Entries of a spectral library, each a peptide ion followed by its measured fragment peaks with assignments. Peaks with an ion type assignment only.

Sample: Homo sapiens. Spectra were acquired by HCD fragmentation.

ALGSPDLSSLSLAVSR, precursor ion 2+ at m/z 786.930
145.060: 510 = int GS;
157.133: 3032 = a2;
175.119: 613 = y1;
185.092: 635 = int SP;
185.128: 3291 = b2;
201.123: 1409 = int LS;
213.086: 2849 = int PD;
229.117: 555 = int DL;
242.150: 1938 = b3;
262.150: 1896 = y2;
326.170: 1277 = int PDL;
329.181: 1759 = b4;
361.219: 679 = y3;
413.200: 788 = int SPDL;
432.255: 1688 = y4;
545.341: 1327 = y5;
613.844: 575 = y12-18(2+);
622.847: 3764 = y12(2+);
632.368: 3752 = y6;
745.456: 1820 = y7;
832.488: 4231 = y8;
919.516: 6884 = y9;
1032.615: 2425 = y10;
1147.627: 533 = y11;
1244.678: 9999 = y12;
1388.746: 2812 = y14
Confidence: 99%